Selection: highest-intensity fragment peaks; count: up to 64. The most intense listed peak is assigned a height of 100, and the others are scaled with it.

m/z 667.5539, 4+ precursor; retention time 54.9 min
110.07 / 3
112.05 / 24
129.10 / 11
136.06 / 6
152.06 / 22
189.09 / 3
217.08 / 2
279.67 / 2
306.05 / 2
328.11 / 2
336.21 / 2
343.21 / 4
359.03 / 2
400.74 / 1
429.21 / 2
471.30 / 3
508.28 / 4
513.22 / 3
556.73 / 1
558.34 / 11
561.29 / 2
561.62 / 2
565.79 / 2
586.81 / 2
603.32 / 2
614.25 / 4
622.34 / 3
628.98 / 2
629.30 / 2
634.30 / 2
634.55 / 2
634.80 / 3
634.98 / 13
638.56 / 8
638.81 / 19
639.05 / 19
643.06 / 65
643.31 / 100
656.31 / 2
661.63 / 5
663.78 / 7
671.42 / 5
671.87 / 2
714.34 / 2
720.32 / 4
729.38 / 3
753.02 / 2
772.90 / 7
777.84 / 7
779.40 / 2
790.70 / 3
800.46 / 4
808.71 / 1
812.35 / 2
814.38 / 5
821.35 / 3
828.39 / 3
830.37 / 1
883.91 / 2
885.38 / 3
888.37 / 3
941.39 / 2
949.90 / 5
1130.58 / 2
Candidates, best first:
  KANDESNEHSDVIDSQELSKVS[Phospho]R - good, 95%
  KANDESNEHSDVIDSQELS[Phospho]KVSR - speculative, 5%
Mods: phosphorylation on S22; Formula: C104H172N33O47P; Error: +1.6 ppm; Share of listed intensity explained: 61%; Bond coverage: 12 of 22; Source protein: Osteopontin (SPP1, P10451); Location: 249-271; Taxon: Homo sapiens; Neutral mass: 2666.186 Da; Residues whose order the peaks leave open: K1-D4, E5-E8, S19-R23
Peak annotations (first sequence): 110.07 -> H immonium | 279.67 -> y5-H3PO4^2 | 336.21 -> y6-H3PO4^2 | 343.21 -> y3-H3PO4 | 400.74 -> y7-H3PO4^2 | 429.21 -> b4 | 471.30 -> y4-H3PO4 | 508.28 -> y9-H3PO4^2 | 513.22 -> b9^2 | 556.73 -> b10^2 | 558.34 -> y5-H3PO4 | 565.79 -> y10-H3PO4^2 | 614.25 -> b11^2 | 622.34 -> y11-H3PO4^2 | 643.06 -> parent-H3PO4^4 | 643.31 -> parent-H3PO4^4 iso1 | 656.31 -> y5 | 663.78 -> b12^2 | 671.42 -> y6-H3PO4 | 671.87 -> y12-H3PO4^2 | 720.32 -> b13^2 | 729.38 -> y13-H3PO4^2 | 772.90 -> y14-H3PO4^2 | 777.84 -> b14^2 | 800.46 -> y7-H3PO4 | 812.35 -> b15-H2O^2 | 821.35 -> b15^2 | 885.38 -> b16^2 | 888.37 -> b8 | 941.39 -> b17-NH3^2 | 949.90 -> b17^2 | 1130.58 -> y10-H3PO4

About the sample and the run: organism=Homo sapiens. Cryostat sections lysed in SDS/DTT, alkylated, ethanol precipitated; lysines chemically acetylated with NAS-d3 for global/acetylome, or Fe(III)-IMAC phosphopeptide enrichment; tryptic digestion; nanoLC C18 on Q Exactive HF-X, top20 or top15 DDA. Sample conditions: material: brain tissue, entorhinal cortex; clinical group: Alzheimer's disease (Braak stage III-IV); extract: Fe(III)-IMAC phosphopeptide enrichment. For digestion, trypsin was used. Fragmentation by HCD.